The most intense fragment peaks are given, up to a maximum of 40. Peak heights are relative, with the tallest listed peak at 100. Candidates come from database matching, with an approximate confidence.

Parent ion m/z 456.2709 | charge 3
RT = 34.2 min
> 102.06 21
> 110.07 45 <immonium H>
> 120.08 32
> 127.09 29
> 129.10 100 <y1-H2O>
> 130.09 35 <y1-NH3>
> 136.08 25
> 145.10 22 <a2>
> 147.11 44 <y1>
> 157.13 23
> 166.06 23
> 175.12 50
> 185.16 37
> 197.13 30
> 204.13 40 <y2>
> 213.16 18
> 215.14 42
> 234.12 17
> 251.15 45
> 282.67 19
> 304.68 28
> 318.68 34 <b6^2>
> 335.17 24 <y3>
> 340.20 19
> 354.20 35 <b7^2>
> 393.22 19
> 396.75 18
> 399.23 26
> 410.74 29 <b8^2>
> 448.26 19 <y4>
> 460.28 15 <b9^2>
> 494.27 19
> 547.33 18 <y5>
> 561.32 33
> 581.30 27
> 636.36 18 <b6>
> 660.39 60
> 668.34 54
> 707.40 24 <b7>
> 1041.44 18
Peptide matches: {"TALRGHAIVLMGK": "98%"}
Mods: none; Molecular formula: C60H107N19O15S; Monoisotopic mass: 1365.7915 Da; Error: -0.4 ppm; Backbone bonds with an ion: 7 of 12; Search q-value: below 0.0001; Measured neutral mass: 1365.791 Da; Order not fixed by the main ion series: T1-H6

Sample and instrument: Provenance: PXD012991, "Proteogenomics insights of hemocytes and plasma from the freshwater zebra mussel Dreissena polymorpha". The sample comes from Dreissena polymorpha. The protein sample was treated with trypsin for digestion. Source instrument: Q Exactive.